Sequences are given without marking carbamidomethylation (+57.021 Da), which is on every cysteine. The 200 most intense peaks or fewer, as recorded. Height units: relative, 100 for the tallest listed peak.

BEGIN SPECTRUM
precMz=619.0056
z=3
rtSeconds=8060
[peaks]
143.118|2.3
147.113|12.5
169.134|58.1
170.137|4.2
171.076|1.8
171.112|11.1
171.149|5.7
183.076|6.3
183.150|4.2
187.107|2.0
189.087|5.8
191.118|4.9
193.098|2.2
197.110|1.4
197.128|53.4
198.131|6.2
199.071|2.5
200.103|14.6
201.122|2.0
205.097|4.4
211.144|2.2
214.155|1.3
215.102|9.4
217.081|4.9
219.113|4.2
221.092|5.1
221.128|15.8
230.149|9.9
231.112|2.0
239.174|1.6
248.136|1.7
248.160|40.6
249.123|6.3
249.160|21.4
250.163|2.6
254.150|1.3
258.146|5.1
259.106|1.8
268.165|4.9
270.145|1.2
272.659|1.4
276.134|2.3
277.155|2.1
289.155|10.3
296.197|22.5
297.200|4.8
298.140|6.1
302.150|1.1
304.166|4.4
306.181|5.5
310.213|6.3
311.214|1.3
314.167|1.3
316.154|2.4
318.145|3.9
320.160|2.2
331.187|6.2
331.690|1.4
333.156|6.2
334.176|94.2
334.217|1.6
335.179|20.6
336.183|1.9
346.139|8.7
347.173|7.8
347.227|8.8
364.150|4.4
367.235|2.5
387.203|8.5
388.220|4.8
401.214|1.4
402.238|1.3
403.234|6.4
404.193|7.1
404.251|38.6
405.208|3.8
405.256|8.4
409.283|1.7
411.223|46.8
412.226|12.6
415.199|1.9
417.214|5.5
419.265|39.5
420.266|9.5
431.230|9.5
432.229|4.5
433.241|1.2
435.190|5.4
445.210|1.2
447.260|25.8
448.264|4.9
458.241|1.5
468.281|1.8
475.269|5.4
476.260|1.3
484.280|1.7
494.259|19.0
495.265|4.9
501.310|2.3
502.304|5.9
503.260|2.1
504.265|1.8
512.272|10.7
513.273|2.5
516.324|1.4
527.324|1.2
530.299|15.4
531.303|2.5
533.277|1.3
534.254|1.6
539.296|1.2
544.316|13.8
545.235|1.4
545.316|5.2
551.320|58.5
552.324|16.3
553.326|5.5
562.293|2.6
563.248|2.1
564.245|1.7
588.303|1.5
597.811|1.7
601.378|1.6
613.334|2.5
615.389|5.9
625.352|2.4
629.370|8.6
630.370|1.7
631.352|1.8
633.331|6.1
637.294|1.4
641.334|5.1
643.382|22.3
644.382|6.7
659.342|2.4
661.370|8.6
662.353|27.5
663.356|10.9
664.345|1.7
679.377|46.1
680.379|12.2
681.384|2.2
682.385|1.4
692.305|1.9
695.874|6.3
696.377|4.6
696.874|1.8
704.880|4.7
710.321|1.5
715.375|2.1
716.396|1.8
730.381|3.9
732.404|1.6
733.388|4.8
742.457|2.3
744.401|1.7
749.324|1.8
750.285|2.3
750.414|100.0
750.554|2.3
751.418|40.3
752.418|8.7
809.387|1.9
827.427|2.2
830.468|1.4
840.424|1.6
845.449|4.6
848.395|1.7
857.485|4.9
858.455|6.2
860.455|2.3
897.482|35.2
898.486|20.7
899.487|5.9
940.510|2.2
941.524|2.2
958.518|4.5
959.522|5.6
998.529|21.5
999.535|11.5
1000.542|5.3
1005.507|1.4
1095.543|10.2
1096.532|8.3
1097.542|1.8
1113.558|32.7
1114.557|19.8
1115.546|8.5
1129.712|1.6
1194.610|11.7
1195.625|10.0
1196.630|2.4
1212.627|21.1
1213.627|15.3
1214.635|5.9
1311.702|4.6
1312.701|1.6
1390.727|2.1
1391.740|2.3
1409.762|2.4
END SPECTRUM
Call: LGYIPVVDTFAQFGVTK (almost certain, 99%)
Calculated monoisotopic mass: 1853.9927 Da
Mass error: +1.2 ppm
Share of listed intensity explained: 83%
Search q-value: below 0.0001
Measured neutral mass: 1853.995 Da
Order taken from the database: L1-G2
Fragment assignments:
m/z 147.113: y1+
m/z 248.160: y2+
m/z 347.227: y3+
m/z 404.251: y4+
m/z 551.320: y5+
m/z 679.377: y6+
m/z 750.414: y7+
m/z 897.482: y8+
m/z 998.529: y9+
m/z 1113.558: y10+
m/z 1212.627: y11+
m/z 1311.702: y12+
m/z 704.880: y13++
m/z 171.112: b2+
m/z 334.176: b3+
m/z 447.260: b4+
m/z 544.316: b5+
m/z 643.382: b6+
m/z 742.457: b7+
m/z 857.485: b8+
m/z 958.518: b9+
m/z 230.149: y2-H2O+
m/z 661.370: y6-H2O+
m/z 662.353: y6-NH3+
m/z 331.187: y6-H2O++
m/z 732.404: y7-H2O+
m/z 733.388: y7-NH3+
m/z 1095.543: y10-H2O+
m/z 1096.532: y10-NH3+
m/z 1194.610: y11-H2O+
m/z 597.811: y11-H2O++
m/z 1390.727: y13-H2O+
m/z 695.874: y13-H2O++
m/z 940.510: b9-H2O+
m/z 143.118: a2+
m/z 306.181: a3+
m/z 419.265: a4+
m/z 615.389: a6+
m/z 613.334: prec-NH3+++
m/z 169.134: int. PV-CO
m/z 183.150: int. IP-CO
m/z 187.107: int. VD-CO
m/z 189.087: int. DT-CO
m/z 191.118: int. FA-CO
m/z 193.098: int. GY-CO
m/z 197.128: int. PV
m/z 199.071: int. DT-H2O
m/z 200.103: int. AQ
m/z 201.122: int. VT
m/z 205.097: int. FG
m/z 211.144: int. IP
m/z 215.102: int. VD
m/z 217.081: int. DT
m/z 219.113: int. FA
m/z 221.092: int. GY
m/z 221.128: int. TF-CO
m/z 231.112: int. TF-H2O
m/z 249.123: int. TF
m/z 249.160: int. YI-CO
m/z 258.146: int. GVT
m/z 276.134: int. QF
m/z 277.155: int. YI
m/z 296.197: int. PVV
m/z 302.150: int. TFA-H2O
m/z 304.166: int. FGV
m/z 310.213: int. IPV
m/z 320.160: int. TFA
m/z 333.156: int. QFG
m/z 346.139: int. DTF-H2O
m/z 347.173: int. FAQ
m/z 364.150: int. DTF
m/z 404.193: int. AQFG
m/z 409.283: int. IPVV
m/z 411.223: int. PVVD
m/z 431.230: int. GYIP
m/z 435.190: int. DTFA
m/z 512.272: int. PVVDT
m/z 659.342: int. PVVDTF
m/z 170.137: int. PV-CO isotope
m/z 198.131: int. PV isotope
m/z 250.163: int. YI-CO isotope
m/z 297.200: int. PVV isotope
m/z 311.214: int. IPV isotope
m/z 331.690: y6-H2O++ isotope
m/z 335.179: b3+ isotope
m/z 336.183: b3+ 2nd isotope
m/z 405.256: y4+ isotope
m/z 412.226: int. PVVD isotope
m/z 420.266: a4+ isotope
m/z 448.264: b4+ isotope
m/z 513.273: int. PVVDT isotope
m/z 545.316: b5+ isotope
m/z 552.324: y5+ isotope
m/z 553.326: y5+ 2nd isotope
m/z 644.382: b6+ isotope
m/z 663.356: y6-NH3+ isotope
m/z 680.379: y6+ isotope
m/z 681.384: y6+ 2nd isotope
m/z 682.385: y6+ 3rd isotope
m/z 696.377: y13-H2O++ isotope
m/z 696.874: y13-H2O++ 2nd isotope
m/z 751.418: y7+ isotope
m/z 752.418: y7+ 2nd isotope
m/z 898.486: y8+ isotope
m/z 899.487: y8+ 2nd isotope
m/z 999.535: y9+ isotope
m/z 1000.542: y9+ 2nd isotope
m/z 1097.542: y10-NH3+ isotope
m/z 1114.557: y10+ isotope
m/z 1213.627: y11+ isotope
m/z 1214.635: y11+ 2nd isotope
m/z 1312.701: y12+ isotope
m/z 1391.740: y13-H2O+ isotope

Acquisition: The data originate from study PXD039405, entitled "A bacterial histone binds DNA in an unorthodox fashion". Sample details: organism: Bdellovibrio bacteriovorus; material: cells; extract: whole cell extract; method: Q Exactive, HCD, 120 min gradient. Proteins were subjected to digestion with trypsin. MS/MS fragmentation: HCD.